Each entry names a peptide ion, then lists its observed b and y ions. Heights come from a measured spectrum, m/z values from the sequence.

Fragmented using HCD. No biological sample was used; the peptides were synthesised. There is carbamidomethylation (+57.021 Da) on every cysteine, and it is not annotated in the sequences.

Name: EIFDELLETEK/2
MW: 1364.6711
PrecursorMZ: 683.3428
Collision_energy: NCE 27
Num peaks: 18
147.113 8 y(1)
243.134 43 b(2)
276.155 7 y(2)
377.203 30 y(3)
390.202 3 b(3)
505.229 9 b(4)
506.246 41 y(4)
562.280 16 y(9)^2
618.822 1 y(10)^2
619.330 51 y(5)
634.272 6 b(5)
732.414 41 y(6)
747.356 6 b(6)
860.440 2 b(7)
861.456 38 y(7)
976.483 60 y(8)
1123.552 100 y(9)
1236.636 1 y(10)

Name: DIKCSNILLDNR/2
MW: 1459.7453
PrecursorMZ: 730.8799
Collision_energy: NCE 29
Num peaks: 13
175.119 5 y(1)
289.162 39 y(2)
404.189 18 y(3)
616.824 100 y(10)^2
630.357 32 y(5)
673.366 37 y(11)^2
743.441 7 y(6)
831.403 6 b(7)
857.484 17 y(7)
944.516 55 y(8)
1104.547 96 y(9)
1172.598 7 b(10)
1232.642 15 y(10)

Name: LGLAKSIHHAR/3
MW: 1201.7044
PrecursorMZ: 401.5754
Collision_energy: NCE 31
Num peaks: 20
171.113 28 b(2)
175.119 40 y(1)
192.111 18 y(3)^2
246.156 17 y(2)
260.641 13 y(4)^2
284.197 5 b(3)
317.183 3 y(5)^2
355.234 2 b(4)
360.699 15 y(6)^2
383.215 48 y(3)
424.746 43 y(7)^2
460.265 75 y(8)^2
516.807 21 y(9)^2
520.274 35 y(4)
545.317 100 y(10)^2
570.361 3 b(6)
633.358 19 y(5)
720.390 59 y(6)
848.485 12 y(7)
919.522 9 y(8)

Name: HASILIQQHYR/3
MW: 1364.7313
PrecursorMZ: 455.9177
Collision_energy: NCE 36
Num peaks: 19
175.119 53 y(1)
209.103 98 b(2)
238.124 18 y(3)^2
296.135 49 b(3)
338.182 56 y(2)
366.183 1 y(5)^2
382.227 4 b(7)^2
409.219 100 b(4)
422.725 4 y(6)^2
475.241 64 y(3)
479.267 4 y(7)^2
522.303 97 b(5)
603.300 72 y(4)
635.388 13 b(6)
731.358 92 y(5)
763.446 3 b(7)
844.442 43 y(6)
957.526 25 y(7)
1070.611 2 y(8)

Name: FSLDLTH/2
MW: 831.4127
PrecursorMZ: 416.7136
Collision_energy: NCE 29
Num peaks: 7
156.077 100 y(1)
235.108 30 b(2)
257.124 55 y(2)
370.208 22 y(3)
485.235 35 y(4)
598.320 43 y(5)
685.352 58 y(6)